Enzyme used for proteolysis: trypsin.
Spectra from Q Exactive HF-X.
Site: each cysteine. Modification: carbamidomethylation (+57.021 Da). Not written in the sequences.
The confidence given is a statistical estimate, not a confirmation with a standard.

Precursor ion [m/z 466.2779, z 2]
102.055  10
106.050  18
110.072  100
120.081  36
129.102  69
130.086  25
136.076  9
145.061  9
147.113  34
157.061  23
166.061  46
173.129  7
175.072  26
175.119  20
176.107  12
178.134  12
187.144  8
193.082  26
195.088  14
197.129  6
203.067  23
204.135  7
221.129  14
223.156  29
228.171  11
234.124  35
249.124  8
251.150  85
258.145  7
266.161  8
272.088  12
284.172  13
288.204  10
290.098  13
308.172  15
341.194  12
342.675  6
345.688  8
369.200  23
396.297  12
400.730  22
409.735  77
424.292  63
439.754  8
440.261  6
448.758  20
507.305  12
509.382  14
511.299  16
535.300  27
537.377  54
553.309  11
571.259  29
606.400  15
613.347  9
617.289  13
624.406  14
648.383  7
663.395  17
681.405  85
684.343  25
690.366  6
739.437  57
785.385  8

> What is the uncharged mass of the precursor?
930.541 Da = 2 × (m/z − 1.00728).

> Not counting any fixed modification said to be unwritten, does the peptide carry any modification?
No reportable modification.

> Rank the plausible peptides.
LHGLGLGHK, 99%

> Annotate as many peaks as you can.
110.072 is immonium H | 251.150 is b2 | 681.405 is y7 | 409.735 is y8^2 | 129.102 is y1-H2O | 147.113 is y1 | 223.156 is a2 | 130.086 is y1-NH3 | 511.299 is y5 | 308.172 is b3 | 284.172 is y2 | 341.194 is y3 | 266.161 is y2-H2O | 648.383 is b7

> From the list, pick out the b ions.
b2, b3 and b7.

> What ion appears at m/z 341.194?
Peak m/z 341.194 -> y3: the last 3 residues (GHK), charge 1+.

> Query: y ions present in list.
y1, y2, y3, y5, y7 and y8.